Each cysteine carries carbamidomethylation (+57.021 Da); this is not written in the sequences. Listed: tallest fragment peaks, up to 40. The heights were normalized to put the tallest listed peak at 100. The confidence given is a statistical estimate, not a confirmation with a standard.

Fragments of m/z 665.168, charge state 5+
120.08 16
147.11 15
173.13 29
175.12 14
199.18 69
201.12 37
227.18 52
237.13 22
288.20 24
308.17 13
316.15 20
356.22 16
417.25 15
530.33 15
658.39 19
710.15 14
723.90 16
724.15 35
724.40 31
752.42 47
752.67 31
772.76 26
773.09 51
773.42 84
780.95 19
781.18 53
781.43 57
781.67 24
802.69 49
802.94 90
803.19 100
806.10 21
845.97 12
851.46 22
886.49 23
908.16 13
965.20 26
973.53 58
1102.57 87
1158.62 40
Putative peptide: ISDLGLAVHVPEGQTIKGRVGTVGYMAPEVVK as its M+1 isotope - 90%
Mods: none; Elemental formula: C148H246N40O44S; Bonds covered: 9 of 31; Neutral mass: 3320.804 Da (M+1 peak); Residues the ladder does not order: I1-S2, L4-L6, A7-V8, H9-V10, P11-I16, K17-Y25, M26-E29
Explained peaks:
m/z 773.42: y7
m/z 773.09: y22^3 13C
m/z 1158.62: y22^2
m/z 201.12: b2
m/z 173.13: y3^2
m/z 772.76: y22^3
m/z 851.46: y24^3
m/z 316.15: b3
m/z 147.11: y1
m/z 308.17: internal AVH
m/z 908.16: y26^3
m/z 845.97: y16^2

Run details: Sample species: Homo sapiens. The protease here was trypsin. Fragmentation | HCD.